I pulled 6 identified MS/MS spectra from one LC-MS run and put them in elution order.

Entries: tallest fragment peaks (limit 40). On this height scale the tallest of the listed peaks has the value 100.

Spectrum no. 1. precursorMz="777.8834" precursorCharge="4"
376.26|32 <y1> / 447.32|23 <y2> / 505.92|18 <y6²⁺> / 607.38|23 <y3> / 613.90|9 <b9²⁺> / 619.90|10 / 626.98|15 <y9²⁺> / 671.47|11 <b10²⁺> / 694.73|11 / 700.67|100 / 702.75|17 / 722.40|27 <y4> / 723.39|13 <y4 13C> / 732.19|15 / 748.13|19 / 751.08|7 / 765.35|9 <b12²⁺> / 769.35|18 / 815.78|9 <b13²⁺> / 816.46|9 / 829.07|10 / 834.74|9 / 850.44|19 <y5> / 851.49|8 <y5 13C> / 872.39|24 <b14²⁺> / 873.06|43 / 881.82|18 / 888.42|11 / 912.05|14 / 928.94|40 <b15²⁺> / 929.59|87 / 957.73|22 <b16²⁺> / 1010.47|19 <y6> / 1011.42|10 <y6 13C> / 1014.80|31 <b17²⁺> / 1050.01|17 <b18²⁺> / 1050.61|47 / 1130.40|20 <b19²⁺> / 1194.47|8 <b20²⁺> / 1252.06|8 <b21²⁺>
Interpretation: [+229.1629]-QQSPDADRVDSTTLLGNAC[+57.0215]QDC[+57.0215]AK[+229.1629] [0.99]
Organism: Homo sapiens

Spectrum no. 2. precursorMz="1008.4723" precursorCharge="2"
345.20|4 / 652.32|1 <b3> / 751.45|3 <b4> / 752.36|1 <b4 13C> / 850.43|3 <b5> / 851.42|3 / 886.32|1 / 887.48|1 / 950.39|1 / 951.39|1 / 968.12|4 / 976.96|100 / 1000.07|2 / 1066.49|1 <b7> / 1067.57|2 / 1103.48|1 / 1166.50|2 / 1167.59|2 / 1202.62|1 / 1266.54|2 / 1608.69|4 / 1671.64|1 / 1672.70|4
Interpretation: [+229.1629]-DC[+57.0215]FVVSEGANTM[+15.9949]DIGR [0.90]
Organism: Homo sapiens

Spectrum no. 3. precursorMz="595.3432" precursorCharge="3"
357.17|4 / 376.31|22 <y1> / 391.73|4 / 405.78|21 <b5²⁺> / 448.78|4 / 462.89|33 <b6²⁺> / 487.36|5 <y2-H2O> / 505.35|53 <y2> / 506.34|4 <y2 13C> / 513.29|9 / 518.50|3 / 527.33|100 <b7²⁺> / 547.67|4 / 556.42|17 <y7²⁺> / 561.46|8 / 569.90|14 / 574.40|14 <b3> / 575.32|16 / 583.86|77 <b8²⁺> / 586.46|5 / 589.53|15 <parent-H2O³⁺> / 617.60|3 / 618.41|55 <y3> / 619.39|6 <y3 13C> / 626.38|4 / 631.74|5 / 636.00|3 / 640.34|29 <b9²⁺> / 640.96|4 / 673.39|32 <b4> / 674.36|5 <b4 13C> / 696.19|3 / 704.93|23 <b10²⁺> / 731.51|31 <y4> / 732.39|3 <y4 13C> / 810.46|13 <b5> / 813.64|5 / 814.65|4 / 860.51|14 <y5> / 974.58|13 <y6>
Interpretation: [+229.1629]-AC[+57.0215]LVHNELLEK[+229.1629] [0.99]
Organism: Homo sapiens

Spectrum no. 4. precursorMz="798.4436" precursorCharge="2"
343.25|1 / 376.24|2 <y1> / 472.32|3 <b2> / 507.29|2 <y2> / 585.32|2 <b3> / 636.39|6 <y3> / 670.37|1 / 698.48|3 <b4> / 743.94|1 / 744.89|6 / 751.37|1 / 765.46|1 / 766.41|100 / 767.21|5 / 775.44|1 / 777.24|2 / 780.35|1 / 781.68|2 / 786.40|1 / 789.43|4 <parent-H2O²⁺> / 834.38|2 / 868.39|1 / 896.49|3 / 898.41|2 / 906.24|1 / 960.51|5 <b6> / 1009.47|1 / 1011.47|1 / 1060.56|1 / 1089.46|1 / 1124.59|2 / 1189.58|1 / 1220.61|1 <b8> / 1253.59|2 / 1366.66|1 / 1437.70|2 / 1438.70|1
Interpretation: [+229.1629]-LELIM[+15.9949]DEMK[+229.1629] [0.99]
Organism: Homo sapiens

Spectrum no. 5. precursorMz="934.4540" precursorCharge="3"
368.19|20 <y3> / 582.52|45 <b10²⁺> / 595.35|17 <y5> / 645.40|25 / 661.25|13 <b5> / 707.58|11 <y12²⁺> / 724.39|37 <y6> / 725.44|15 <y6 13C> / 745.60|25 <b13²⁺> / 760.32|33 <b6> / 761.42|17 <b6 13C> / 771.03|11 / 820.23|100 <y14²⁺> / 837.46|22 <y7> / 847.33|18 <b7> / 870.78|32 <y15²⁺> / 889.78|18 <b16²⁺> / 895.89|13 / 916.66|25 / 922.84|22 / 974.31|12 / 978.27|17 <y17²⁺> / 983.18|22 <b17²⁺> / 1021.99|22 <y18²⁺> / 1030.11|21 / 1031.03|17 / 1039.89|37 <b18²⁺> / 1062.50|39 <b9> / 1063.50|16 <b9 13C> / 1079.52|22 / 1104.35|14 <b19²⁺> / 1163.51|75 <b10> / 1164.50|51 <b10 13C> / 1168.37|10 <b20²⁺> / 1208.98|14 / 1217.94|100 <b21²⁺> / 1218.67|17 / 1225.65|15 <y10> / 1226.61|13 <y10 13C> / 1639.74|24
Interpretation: [+229.1629]-GDGSDVSSQTPQTSSDWLEQVHLV [0.99]
Organism: Homo sapiens

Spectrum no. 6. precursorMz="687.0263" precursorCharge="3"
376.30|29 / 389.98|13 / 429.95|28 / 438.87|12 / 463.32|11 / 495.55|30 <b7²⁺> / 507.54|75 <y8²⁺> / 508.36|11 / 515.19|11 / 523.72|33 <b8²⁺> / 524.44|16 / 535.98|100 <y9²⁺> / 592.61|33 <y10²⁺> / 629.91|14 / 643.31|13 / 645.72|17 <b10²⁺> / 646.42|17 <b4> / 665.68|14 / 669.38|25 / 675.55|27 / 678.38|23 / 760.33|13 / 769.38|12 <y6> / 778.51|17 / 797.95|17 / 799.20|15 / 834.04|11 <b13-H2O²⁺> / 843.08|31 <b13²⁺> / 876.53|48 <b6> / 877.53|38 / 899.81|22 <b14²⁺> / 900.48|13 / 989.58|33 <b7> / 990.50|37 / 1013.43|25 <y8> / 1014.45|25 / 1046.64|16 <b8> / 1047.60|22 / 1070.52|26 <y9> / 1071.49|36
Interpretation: [+229.1629]-VGLFTEIGPM[+15.9949]SC[+57.0215]FISR [0.90]
Organism: Homo sapiens

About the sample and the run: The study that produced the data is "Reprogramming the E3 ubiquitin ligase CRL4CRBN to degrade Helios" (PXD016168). The sample derives from Homo sapiens. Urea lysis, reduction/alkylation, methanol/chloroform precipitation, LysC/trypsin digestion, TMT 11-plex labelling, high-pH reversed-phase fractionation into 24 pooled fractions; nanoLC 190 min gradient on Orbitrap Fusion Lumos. Sample details: run type: fraction series; strain: Jurkat; material: cells; health: T-cell acute lymphoblastic leukemia cell line; time: 4 hours; tmt channels: vehicle (DMSO) x3, ALV1 1 µM, ALV2 1 µM; fraction: 3. The proteins had been digested by trypsin. Spectra were acquired by CID fragmentation; the instrument was Orbitrap Fusion Lumos. Expect fragment mass errors of up to 0.5 m/z.